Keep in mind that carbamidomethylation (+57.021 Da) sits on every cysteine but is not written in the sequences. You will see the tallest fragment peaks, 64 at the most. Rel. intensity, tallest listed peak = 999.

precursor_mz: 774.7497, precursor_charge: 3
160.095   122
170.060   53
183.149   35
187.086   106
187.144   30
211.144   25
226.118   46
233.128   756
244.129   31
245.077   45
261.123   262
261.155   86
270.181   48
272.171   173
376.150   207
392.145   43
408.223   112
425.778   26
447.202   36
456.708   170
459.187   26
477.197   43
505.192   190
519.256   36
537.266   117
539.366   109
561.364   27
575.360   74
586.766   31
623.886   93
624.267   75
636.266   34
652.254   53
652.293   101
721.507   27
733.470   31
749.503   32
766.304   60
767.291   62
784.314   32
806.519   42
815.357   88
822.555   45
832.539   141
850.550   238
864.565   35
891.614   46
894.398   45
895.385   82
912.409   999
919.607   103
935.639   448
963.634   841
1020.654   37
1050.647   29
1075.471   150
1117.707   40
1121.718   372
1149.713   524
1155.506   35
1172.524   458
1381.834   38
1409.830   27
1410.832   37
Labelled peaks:
ion	m/z
b3 +VGL	270.18
b5 +IR	539.37
b7 +PI	749.50
b8 +T	850.55
b8++	425.78
b9 +L	963.63
b10 +W	1149.71
b10++	575.36
b11++ +P	623.89
b12 +Y	1409.83
y2-H2O	244.13
y7-H2O	895.39
y9-H2O	1155.51
b8-H2O	832.54
a7	721.51
a8	822.56
a9	935.64
a10	1121.72
a12	1381.83
int. PYD	376.15
int. DEF	392.15
int. WPY	447.20
int. PYDE	505.19
int. PYPYD	636.27
int. PYDEFD	767.29
b12 iso1	1410.83
Matches: {"VGLIRPITLWPYPYDEFDK": "high, 90%"}
Elemental formula: C113H164N24O29
Bonds covered: 8 of 18
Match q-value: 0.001
Protein: 2-oxoglutarate ferredoxin oxidoreductase subunit alpha (SAMN05660923_01080, A0A1H2VD18)

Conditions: A cellulose-degrading, methane-producing microbial consortium (SEM1b) enriched from a biogas reactor was grown on spruce cellulose and sampled over its life cycle at eight time points in triplicate flasks. Metaproteomics, with metatranscriptomics and metabolomics, was used to estimate absolute protein and RNA levels and protein-to-RNA ratios per population over time. Protein digestion was performed with trypsin. Mass spectrometer: Q Exactive. Fragmentation method: HCD.